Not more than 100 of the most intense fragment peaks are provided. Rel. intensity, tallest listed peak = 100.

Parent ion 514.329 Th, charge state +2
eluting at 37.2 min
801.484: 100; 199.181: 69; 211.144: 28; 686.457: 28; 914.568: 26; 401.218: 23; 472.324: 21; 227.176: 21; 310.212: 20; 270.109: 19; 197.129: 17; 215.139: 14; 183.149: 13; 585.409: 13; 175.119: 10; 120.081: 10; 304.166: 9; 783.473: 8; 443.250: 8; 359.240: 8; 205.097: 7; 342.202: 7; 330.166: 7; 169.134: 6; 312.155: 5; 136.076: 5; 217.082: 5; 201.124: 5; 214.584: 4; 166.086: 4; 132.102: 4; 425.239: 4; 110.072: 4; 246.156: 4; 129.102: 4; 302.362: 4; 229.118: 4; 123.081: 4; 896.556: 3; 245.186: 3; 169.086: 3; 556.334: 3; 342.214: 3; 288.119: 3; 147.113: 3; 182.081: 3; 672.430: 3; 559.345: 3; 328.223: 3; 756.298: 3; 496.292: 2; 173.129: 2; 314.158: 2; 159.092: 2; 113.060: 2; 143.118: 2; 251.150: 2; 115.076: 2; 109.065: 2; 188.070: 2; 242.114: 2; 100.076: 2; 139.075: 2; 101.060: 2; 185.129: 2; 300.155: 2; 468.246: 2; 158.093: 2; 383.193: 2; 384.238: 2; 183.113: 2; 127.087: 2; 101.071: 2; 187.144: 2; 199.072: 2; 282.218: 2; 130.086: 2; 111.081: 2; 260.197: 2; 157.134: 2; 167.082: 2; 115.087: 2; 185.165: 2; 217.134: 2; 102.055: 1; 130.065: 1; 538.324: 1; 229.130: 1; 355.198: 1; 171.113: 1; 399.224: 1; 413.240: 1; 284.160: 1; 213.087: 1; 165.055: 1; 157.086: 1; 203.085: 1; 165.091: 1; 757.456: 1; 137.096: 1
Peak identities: 175.119 (y1 +R) | 246.156 (y2 +A) | 359.240 (y3 +L) | 472.324 (y4 +I) | 585.409 (y5 +L) | 686.457 (y6 +T) | 801.484 (y7 +D) | 914.568 (y8 +L) | 227.176 (b2 +IL) | 342.202 (b3 +D) | 443.250 (b4 +T) | 556.334 (b5 +L) | 158.093 (y1-17) | 229.130 (y2-17) | 342.214 (y3-17) | 783.473 (y7-18) | 896.556 (y8-18) | 425.239 (b4-18) | 538.324 (b5-18) | 199.181 (a2) | 157.134 (internal LA-28) | 185.129 (internal LA) | 187.144 (internal TL-28) | 197.129 (internal TL-18) | 199.072 (internal DT-18) | 201.124 (internal LD-28) | 215.139 (internal TL) | 217.082 (internal DT) | 229.118 (internal LD) | 310.212 (internal TLI-18) | 312.155 (internal LDT-18) | 328.223 (internal TLI) | 330.166 (internal LDT)
Match: ILDTLILAR
P(correct): 99%
Mods: none
Formula: C47H86N12O13
Matched intensity: 63%
Cleavages seen: 8 of 8
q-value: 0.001
From protein: DNA polymerase III subunit epsilon (dnaQ, A0A378K8H3)

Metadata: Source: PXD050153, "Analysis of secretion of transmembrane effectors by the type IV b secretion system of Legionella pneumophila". In terms of species, the sample is from Legionella pneumophila. Protein digestion was performed with trypsin. Fragmentation: HCD; instrument: Q Exactive.